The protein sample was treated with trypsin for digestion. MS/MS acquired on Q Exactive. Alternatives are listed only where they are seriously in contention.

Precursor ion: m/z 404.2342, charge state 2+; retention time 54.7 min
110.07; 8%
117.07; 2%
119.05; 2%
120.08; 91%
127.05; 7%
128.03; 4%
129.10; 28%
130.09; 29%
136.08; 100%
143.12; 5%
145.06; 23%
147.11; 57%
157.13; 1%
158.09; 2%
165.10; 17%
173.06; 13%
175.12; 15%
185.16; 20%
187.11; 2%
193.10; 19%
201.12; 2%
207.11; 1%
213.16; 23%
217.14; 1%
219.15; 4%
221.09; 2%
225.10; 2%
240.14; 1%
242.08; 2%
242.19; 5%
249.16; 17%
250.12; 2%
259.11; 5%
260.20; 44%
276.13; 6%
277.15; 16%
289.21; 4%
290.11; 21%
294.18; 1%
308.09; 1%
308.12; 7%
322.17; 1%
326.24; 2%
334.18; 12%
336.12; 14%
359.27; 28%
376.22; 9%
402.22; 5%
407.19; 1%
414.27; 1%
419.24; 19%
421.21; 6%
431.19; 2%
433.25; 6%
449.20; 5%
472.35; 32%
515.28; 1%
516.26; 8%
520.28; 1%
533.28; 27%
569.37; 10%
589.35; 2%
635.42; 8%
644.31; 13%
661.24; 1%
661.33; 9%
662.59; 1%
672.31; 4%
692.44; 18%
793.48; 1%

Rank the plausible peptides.
  N[Deamidated]GYIVIK | almost certain, 99%

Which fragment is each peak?
y(1)-H2O = 129.10 | y(1)-NH3 = 130.09 | imm(Y) = 136.08 | a(2) = 145.06 | y(1) = 147.11 | b(2) = 173.06 | IV-CO internal = 185.16 | GY-CO internal = 193.10 | IV internal = 213.16 | GY internal = 221.09 | y(2)-H2O = 242.19 | YI-CO internal = 249.16 | y(2) = 260.20 | YI internal = 277.15 | a(3) = 308.12 | IVI internal = 326.24 | GYI internal = 334.18 | b(3) = 336.12 | y(3) = 359.27 | YIV internal = 376.22 | a(4) = 421.21 | b(4)-H2O = 431.19 | GYIV internal = 433.25 | b(4) = 449.20 | y(4) = 472.35 | y(5) = 635.42 | y(6) = 692.44

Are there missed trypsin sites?
It has none.

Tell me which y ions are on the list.
y1, y2, y3, y4, y5 and y6.

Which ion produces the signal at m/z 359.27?
m/z 359.27 represents y(3), namely the last 3 residues (VIK), charge 1+.

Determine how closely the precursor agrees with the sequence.
+0.1 ppm, based on a calculated m/z of 404.2342.